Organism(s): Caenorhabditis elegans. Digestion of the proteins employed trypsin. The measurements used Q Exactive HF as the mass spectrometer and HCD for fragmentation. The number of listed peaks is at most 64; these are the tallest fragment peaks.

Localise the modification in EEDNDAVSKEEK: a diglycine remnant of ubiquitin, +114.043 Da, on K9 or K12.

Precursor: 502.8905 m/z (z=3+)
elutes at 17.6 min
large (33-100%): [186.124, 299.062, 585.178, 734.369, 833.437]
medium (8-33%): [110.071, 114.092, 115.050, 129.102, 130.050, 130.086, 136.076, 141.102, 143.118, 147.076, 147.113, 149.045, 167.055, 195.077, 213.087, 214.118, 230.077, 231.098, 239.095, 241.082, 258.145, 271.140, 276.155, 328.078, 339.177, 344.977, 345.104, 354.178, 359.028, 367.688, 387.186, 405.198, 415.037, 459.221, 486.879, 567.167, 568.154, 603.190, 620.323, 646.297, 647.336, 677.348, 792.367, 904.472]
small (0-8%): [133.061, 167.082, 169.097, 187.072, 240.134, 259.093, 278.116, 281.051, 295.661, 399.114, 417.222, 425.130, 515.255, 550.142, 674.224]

Site: K9. Peptide: EEDNDAVSK(+114.04)EEK. When tested against y1 at 147.113, y2 at 276.155 and y3 at 405.198, the placement at K9 holds and the placement at K12 does not.

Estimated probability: 99%
What each peak is: 129.102: y1-H2O; 130.086: y1-NH3; 147.113: y1; 231.098: a2; 241.082: b2-H2O; 258.145: y2-H2O; 259.093: b2; 276.155: y2; 345.104: int. DND; 367.688: y5²⁺; 387.186: y3-H2O; 405.198: y3; 417.222: y6²⁺; 459.221: int. SK(+114.04)E; 585.178: b5-H2O; 603.190: b5; 647.336: y4; 674.224: b6; 734.369: y5; 833.437: y6; 904.472: y7